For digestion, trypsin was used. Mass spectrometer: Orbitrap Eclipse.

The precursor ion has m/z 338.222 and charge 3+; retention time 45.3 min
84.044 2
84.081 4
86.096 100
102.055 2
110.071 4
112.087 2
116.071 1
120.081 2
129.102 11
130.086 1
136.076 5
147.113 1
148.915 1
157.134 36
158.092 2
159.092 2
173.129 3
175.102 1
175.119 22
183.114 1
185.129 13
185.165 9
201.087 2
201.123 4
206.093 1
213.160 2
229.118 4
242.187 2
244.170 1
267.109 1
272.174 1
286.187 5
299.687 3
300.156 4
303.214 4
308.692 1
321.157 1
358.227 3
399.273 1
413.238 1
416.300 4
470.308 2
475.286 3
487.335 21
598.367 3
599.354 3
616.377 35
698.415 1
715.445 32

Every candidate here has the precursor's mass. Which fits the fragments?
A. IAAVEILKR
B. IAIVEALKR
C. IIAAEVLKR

Answer: B
Ion matches (b and y): 4 for A, 10 for B and 5 for C.

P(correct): 0.99
Identified fragments: 175.119 is y1; 303.214 is y2; 416.300 is y3; 487.335 is y4; 244.170 is y4^2+; 616.377 is y5; 308.692 is y5^2+; 715.445 is y6; 358.227 is y6^2+; 185.129 is b2; 158.092 is y1-NH3; 286.187 is y2-NH3; 399.273 is y3-NH3; 470.308 is y4-NH3; 598.367 is y5-H2O; 599.354 is y5-NH3; 299.687 is y5-H2O^2+; 698.415 is y6-NH3; 157.134 is a2; 185.165 is int IV-CO; 201.087 is int EA; 201.123 is int VE-CO; 213.160 is int IV; 229.118 is int VE; 242.187 is int LK; 300.156 is int VEA; 413.238 is int AIVE; 84.044 is Imm-E-H2O; 84.081 is Imm-K-NH3; 86.096 is Imm-L/I; 102.055 is Imm-E; 112.087 is Imm-R-NH3